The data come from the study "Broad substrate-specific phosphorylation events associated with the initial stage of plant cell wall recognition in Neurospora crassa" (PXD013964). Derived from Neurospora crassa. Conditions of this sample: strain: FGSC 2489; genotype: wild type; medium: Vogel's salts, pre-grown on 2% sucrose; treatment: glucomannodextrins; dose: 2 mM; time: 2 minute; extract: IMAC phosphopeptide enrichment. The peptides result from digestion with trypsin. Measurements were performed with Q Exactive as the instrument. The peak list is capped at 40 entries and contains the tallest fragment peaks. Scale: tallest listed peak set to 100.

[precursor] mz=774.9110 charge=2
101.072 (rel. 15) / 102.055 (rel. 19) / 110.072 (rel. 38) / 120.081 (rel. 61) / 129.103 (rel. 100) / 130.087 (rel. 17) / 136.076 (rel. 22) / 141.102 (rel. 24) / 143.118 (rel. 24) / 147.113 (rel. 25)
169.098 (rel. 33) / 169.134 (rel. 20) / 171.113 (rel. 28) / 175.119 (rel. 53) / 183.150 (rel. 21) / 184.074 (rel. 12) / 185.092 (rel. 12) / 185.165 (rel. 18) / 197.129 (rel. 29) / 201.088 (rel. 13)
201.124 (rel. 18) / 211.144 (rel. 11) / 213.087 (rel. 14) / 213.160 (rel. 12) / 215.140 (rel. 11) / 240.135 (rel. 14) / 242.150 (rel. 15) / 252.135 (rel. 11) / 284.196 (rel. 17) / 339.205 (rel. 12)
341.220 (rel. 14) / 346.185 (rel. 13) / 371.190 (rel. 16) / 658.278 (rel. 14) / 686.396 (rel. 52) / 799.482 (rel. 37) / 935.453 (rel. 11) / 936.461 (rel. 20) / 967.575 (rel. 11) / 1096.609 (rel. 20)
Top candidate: LGLAES(+79.97)VIGGLLGNR 0.99
PTMs: phosphorylation on S6 | Monoisotopic mass: 1547.8073 Da | Precursor mass error: +0.1 ppm | Bond coverage: 6 of 14 | Residues whose order the peaks leave open: L1-G2, A4-V7, G9-L12, G13-N14
Annotated peaks:
* 175.119 = y1
* 686.396 = y7
* 799.482 = y8
* 171.113 = b2
* 143.118 = a2
* 1096.609 = y11-H3PO4
* 102.055 = immonium E
* 284.196 = b3
* 371.190 = GLAE internal
* 242.150 = GLA internal
* 341.220 = IGGL internal
* 346.185 = y3
* 967.575 = y10-H3PO4